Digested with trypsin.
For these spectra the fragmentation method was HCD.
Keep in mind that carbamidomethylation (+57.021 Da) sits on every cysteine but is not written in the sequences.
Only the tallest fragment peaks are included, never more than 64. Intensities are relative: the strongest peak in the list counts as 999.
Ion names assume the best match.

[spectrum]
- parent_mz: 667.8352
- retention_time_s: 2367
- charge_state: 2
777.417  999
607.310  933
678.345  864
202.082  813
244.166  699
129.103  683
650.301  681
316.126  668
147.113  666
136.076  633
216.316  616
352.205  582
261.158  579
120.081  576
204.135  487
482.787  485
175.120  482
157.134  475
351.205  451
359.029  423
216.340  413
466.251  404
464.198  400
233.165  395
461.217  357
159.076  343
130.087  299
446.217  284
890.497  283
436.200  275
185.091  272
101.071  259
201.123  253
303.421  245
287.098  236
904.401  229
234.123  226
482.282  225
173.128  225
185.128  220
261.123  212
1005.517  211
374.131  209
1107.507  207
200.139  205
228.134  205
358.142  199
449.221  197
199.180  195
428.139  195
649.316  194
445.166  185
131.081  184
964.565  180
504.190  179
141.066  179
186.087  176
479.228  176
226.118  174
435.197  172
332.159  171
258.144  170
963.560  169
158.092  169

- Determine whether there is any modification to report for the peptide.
  No modifications to list.

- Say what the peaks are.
  129.103 = y1-H2O; 130.087 = y1-NH3; 131.081 = a2; 136.076 = imm(Y); 141.066 = b2-H2O; 147.113 = y1; 159.076 = b2; 258.144 = y2-H2O; 287.098 = internal GND; 332.159 = internal APY; 374.131 = internal SGND; 428.139 = b5-NH3; 445.166 = b5; 607.310 = y5; 678.345 = y6; 777.417 = y7; 890.497 = y8; 1005.517 = y9

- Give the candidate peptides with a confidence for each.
  1) ASGNDIVAPYAEK, probability 0.99

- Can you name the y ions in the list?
  y1, y5, y6, y7, y8 and y9.